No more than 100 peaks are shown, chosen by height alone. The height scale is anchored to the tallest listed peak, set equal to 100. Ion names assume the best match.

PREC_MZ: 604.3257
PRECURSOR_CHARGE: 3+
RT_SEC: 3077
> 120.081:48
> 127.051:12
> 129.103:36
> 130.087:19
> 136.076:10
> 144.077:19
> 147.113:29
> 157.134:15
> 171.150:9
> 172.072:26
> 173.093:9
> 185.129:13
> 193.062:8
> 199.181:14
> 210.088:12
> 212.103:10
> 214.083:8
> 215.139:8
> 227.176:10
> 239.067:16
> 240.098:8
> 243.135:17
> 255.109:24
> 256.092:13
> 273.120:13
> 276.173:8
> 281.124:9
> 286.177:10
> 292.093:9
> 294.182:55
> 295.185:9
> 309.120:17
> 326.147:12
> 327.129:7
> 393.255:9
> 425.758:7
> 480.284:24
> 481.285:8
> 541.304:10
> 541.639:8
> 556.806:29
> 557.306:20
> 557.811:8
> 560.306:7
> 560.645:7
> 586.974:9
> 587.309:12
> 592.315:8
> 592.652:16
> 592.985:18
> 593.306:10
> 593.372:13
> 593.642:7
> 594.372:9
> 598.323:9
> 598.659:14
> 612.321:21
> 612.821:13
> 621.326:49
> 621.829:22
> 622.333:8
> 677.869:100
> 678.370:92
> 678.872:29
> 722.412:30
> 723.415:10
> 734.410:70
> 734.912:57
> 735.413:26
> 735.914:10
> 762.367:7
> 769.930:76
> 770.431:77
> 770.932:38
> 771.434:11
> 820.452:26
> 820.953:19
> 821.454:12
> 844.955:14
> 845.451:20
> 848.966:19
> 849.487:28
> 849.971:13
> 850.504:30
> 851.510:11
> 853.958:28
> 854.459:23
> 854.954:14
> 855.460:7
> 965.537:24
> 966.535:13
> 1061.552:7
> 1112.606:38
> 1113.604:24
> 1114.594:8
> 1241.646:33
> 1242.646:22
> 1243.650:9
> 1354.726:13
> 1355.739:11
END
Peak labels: imm F (120.081), y1-18 (129.103), y1-17 (130.087), a2 (144.077), y1 (147.113), int AL-28 (157.134), b2 (172.072), int TA (173.093), int AL (185.129), int LL-28 (199.181), int LE-28 (215.139), int LL (227.176), int LE (243.135), b3-18 (255.109), b3-17 (256.092), b3 (273.120), y2-18 (276.173), int TAL (286.177), y2 (294.182), y2 13C (295.185), b4-18 (326.147), b4-17 (327.129), y3 (393.255), y7^2+ (425.758), y4 (480.284), y4 13C (481.285), y9^2+ (556.806), y9^2+ 13C (557.306), y9^2+ 13C2 (557.811), y5 (593.372), y5 13C (594.372), prec-18^3+ (598.323), prec-18^3+ 13C (598.659), y10-18^2+ (612.321), y10-18^2+ 13C (612.821), y10^2+ (621.326), y10^2+ 13C (621.829), y10^2+ 13C2 (622.333), y11^2+ (677.869), y11^2+ 13C (678.370), y11^2+ 13C2 (678.872), y6 (722.412), y6 13C (723.415), y12^2+ (734.410), y12^2+ 13C (734.912), y12^2+ 13C2 (735.413), y12^2+ 13C3 (735.914), y13^2+ (769.930), y13^2+ 13C (770.431), y13^2+ 13C2 (770.932), y13^2+ 13C3 (771.434), y14^2+ (820.452), y14^2+ 13C (820.953), y14^2+ 13C2 (821.454), y15^2+ (848.966), y7 (850.504), y7 13C (851.510), y8 (965.537), y8 13C (966.535), y9 (1112.606), y9 13C (1113.604), y10 (1241.646), y10 13C (1242.646), y10 13C2 (1243.650), y11 (1354.726), y11 13C (1355.739)
Assignment: NGTALLEFDKELSVFK (prob. 0.99)
Modified residues: none
Chemical formula: C83H131N19O26
Monoisotopic mass: 1809.9513 Da
Error: +2.2 ppm
Share of listed intensity explained: 80%
Bond coverage: 15 of 15
From protein: Inositol polyphosphate-5-phosphatase A (INPP5A, Q14642)
Protein's organism: Homo sapiens
Neutral mass: 1809.955 Da
Stretches of unproven order: none

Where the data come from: Sample organism: Homo sapiens. Which fragmentation method? HCD.